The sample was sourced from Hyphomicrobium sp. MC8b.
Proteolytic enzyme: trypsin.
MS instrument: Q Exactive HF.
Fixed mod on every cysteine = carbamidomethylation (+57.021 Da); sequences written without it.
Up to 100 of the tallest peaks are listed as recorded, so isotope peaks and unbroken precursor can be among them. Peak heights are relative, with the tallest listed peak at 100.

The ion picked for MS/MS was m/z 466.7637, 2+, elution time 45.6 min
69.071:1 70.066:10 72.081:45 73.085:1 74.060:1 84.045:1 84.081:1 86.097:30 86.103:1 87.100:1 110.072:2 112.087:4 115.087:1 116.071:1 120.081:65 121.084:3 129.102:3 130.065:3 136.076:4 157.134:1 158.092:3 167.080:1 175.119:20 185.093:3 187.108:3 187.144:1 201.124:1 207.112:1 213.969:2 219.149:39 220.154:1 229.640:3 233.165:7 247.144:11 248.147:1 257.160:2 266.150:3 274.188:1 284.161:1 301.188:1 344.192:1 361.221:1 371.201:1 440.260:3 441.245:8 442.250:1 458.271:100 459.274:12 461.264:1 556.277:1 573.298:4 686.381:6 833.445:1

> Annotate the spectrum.
y1 (175.12), y2 (274.19), y3 (361.22), y4 (458.27), y4^2+ (229.64), y5 (573.30), y6 (686.38), y7 (833.45), b2 (247.14), y1-NH3 (158.09), y2-NH3 (257.16), y3-NH3 (344.19), y4-H2O (440.26), y4-NH3 (441.25), y5-NH3 (556.28), a2 (219.15), internal PS-H2O (167.08), internal PS (185.09), internal SV (187.11), internal PSV-H2O (266.15), internal PSV (284.16), imm P (70.07), imm V (72.08), imm L/I (86.10), imm R-NH3 (112.09), imm F (120.08), imm V 13C (73.09), imm L/I 13C (87.10), imm F 13C (121.08), a2 13C (220.15), b2 13C (248.15), y4-NH3 13C (442.25), y4 13C (459.27)

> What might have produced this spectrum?
VFIDPSVR
Chance of being right: 99%
Next best: none

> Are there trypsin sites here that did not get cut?
The peptide contains none.

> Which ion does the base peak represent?
The ion observed at m/z 458.271 is y4. It represents the last 4 residues (PSVR), charge 1+.

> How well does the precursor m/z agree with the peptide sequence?
The m/z should be 466.7636 in theory, so the error is +0.1 ppm.